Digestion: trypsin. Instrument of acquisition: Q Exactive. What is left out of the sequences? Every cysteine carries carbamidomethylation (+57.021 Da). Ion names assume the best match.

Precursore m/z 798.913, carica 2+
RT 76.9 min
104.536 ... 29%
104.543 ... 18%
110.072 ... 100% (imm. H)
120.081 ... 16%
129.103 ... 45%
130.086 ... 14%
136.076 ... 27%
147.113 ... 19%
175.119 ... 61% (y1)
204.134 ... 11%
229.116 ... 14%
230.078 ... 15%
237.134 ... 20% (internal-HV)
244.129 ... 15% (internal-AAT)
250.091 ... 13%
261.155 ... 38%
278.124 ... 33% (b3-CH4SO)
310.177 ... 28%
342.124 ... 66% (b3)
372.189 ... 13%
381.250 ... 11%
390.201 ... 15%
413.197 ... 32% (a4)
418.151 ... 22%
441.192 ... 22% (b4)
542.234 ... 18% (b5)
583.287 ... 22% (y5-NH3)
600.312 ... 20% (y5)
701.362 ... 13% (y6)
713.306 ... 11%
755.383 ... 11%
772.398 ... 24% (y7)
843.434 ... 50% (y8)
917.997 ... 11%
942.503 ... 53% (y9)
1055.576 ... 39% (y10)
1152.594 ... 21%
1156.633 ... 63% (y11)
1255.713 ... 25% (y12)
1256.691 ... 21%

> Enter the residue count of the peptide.
Residues: 15.

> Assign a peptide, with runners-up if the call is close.
1. M[Oxidation]GHVTIVAATPEQAR	99%